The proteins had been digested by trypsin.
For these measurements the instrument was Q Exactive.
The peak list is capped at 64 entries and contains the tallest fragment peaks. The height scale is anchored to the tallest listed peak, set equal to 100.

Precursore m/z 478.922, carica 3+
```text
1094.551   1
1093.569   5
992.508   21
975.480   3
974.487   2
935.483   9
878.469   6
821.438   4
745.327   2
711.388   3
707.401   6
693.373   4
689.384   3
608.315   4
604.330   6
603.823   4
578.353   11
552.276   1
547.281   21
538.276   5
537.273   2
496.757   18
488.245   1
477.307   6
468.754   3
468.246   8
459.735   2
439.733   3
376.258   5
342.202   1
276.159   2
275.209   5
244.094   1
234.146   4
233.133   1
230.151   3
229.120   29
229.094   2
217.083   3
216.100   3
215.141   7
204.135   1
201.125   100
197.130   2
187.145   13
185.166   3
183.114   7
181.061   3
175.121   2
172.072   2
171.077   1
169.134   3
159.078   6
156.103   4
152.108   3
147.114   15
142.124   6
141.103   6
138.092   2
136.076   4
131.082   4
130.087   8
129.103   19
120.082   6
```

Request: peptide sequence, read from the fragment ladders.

Charge 3+ and m/z 478.922 put the neutral mass of the precursor at 1433.744 Da.

Series: y; read from: C-terminus; start: water plus a proton (19.018):
y1 147.114: +128.096 = K
y2 275.209: +128.095 = K
y3 376.258: +101.049 = T
y4 477.307: +101.049 = T
y5 578.353: +101.046 = T
y6 707.401: +129.048 = E
y7 821.438: +114.037 = N
y8 878.469: +57.031 = G
y9 935.483: +57.014 = G
y10 992.508: +57.025 = G
y11 1093.569: +101.061 = T
Subtract the last y ion from the whole peptide (MH+): 341.18 = an unread stretch

Start at 1.007 (a proton) and follow the b series from the N-terminus:
b2 229.120: +228.113 = a mass that would fit D + L/I, or E + V, or M + P
b3 342.202: +113.082 = L/I

These steps get as far as [228.113 Da]LTGGGNETTTKK, leaving the gaps open. Mass does not tell L from I, so L stands for either.

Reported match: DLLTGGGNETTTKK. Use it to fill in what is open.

Gap 228.113 -> DL (228.111)
Calculated mass 1433.736 Da; observed 1433.744 Da.

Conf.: 0.99
Fragment assignments:
147.114,y1
275.209,y2
376.258,y3
477.307,y4
578.353,y5
707.401,y6
821.438,y7
878.469,y8
439.733,y8(2+)
935.483,y9
468.246,y9(2+)
992.508,y10
496.757,y10(2+)
1093.569,y11
547.281,y11(2+)
603.823,y12(2+)
229.120,b2
342.202,b3
129.103,y1-H2O
130.087,y1-NH3
230.151,y4-H2O(2+)
689.384,y6-H2O
459.735,y9-NH3(2+)
974.487,y10-H2O
975.480,y10-NH3
488.245,y10-NH3(2+)
538.276,y11-H2O(2+)
201.125,a2
131.082,internal-TG-CO
159.078,internal-TG
172.072,internal-GN
187.145,internal-LT-CO
197.130,internal-LT-H2O
215.141,internal-LT
216.100,internal-TGG
229.094,internal-GGN
244.094,internal-NE